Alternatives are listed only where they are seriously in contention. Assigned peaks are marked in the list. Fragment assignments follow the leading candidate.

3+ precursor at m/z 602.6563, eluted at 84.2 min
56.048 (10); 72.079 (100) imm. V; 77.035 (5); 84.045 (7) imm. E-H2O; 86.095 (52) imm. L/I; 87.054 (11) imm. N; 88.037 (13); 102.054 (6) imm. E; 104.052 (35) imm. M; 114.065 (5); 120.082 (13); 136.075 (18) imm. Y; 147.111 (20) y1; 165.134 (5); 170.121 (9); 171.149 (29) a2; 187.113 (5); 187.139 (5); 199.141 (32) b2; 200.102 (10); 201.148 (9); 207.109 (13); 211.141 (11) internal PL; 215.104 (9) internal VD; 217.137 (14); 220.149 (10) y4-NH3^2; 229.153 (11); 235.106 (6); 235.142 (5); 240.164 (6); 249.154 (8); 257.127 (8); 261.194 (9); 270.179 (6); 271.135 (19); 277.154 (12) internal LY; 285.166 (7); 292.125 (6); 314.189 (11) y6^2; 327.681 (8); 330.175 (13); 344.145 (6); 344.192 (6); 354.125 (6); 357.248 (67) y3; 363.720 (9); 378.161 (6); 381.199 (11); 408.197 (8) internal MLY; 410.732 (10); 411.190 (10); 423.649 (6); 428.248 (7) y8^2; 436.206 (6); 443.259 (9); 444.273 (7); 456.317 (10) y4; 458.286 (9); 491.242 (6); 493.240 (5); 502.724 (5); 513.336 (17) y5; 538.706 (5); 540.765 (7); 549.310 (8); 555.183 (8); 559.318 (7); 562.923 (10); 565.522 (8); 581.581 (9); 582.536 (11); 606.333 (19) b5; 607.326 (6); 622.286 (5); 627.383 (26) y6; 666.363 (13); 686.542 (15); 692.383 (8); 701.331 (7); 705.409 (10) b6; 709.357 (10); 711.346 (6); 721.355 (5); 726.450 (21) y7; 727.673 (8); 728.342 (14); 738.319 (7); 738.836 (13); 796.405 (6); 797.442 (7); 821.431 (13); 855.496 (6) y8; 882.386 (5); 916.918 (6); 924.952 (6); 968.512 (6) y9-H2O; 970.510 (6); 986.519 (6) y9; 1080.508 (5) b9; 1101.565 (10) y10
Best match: VVMLYVDMEVNGVPLK
Confidence: confident
Other contenders: n/a
Molecular formula: C82H136N18O23S2; Intensity explained: 50%; Bond coverage: 11 of 15; Neutral mass: 1804.947 Da

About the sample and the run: The sample was obtained from Morus alba. The sample: material: suspension culture cells; extract: total protein, phenol extraction, tryptic digest. Proteolytic enzyme: trypsin. The peptide ions were fragmented by CID; the mass spectrometer was 6550 iFunnel Q-TOF LC/MS.